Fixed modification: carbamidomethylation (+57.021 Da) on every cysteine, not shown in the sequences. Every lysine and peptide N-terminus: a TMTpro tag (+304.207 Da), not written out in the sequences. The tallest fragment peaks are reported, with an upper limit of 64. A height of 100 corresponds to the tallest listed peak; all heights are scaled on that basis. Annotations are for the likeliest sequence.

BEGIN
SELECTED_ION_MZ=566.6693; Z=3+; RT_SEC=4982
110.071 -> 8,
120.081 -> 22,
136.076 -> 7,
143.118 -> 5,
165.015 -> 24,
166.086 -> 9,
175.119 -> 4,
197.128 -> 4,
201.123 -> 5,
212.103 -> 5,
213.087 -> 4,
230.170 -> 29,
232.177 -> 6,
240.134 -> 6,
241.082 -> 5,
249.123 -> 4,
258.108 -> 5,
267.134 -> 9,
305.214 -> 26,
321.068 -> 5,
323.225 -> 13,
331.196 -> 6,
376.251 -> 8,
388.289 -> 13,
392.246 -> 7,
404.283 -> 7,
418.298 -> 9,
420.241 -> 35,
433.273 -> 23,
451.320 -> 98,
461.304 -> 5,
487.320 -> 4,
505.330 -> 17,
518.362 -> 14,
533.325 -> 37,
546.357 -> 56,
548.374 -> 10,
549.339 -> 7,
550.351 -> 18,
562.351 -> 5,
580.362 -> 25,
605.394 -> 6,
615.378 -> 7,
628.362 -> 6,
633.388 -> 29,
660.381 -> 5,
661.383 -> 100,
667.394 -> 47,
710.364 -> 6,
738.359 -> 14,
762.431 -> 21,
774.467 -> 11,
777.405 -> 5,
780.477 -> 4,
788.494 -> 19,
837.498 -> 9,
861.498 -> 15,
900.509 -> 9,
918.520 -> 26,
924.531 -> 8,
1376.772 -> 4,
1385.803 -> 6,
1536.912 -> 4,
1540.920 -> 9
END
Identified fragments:
  201.123 IS internal
  305.214 intact tag
  392.246 a1
  420.241 b1
  451.320 y1
  505.330 a2
  533.325 b2
  562.351 y2-H2O
  580.362 y2
  633.388 a3
  661.383 b3
  667.394 y3
  774.467 b4
  780.477 y4
  837.498 y5
  861.498 b5
  900.509 b6-H2O
  918.520 b6
  924.531 y6
Match: DLQISGLSEK
Probability: 99%
Lower-ranked matches: n/a
Theoretical neutral mass: 1696.9856 Da; Share of listed intensity explained: 52%; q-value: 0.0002; Precursor neutral mass: 1696.986 Da; Stretches of unproven order: none

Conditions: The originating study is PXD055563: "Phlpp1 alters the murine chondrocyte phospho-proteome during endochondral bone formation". Organism: Mus musculus. Sample details: material: chondrocytes; extract: total protein (unenriched); fraction: 05. Proteolysis: trypsin. The spectra were recorded on Orbitrap Fusion Lumos.